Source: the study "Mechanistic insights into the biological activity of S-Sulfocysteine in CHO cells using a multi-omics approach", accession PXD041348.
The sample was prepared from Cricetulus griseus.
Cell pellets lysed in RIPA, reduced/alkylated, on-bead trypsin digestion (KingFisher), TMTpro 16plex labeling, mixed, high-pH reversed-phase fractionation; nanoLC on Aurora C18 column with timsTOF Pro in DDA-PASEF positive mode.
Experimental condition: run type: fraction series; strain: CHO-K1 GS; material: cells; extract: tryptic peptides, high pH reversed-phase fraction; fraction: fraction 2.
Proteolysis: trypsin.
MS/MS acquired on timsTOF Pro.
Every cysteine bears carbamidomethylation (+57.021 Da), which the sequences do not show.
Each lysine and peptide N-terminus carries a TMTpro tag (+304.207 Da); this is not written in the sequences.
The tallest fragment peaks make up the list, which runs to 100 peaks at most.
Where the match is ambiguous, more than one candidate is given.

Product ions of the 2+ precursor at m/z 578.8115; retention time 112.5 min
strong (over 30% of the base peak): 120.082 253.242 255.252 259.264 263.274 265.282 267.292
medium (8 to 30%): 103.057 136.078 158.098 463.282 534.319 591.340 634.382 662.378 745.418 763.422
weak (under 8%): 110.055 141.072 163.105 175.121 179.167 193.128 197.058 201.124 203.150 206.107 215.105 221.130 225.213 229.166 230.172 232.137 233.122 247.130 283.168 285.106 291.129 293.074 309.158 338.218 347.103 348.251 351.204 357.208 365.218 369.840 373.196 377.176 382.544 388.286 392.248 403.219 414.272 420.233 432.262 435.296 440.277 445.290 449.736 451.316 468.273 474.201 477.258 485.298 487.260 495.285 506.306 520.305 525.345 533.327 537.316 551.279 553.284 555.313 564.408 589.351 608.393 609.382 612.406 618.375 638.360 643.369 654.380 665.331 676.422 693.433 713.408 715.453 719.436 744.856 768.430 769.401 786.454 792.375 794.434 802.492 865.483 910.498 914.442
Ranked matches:
* SAAGATFDL, probability 0.98
Modified residues: only the fixed ones
Calculated mass: 1155.6096 Da
Mass error: -1.0 ppm
Intensity explained: 26%
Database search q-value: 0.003
Precursor neutral mass: 1155.608 Da
Cleavage: one end was not made by the enzyme
Peak identities:
247.13 → y2 +DL
392.25 → b1 +S
463.28 → b2 +A
534.32 → b3 +A
591.34 → b4 +G
662.38 → b5 +A
763.42 → b6 +T
910.50 → b7 +F
745.42 → b6-H2O
634.38 → a5
120.08 → immonium F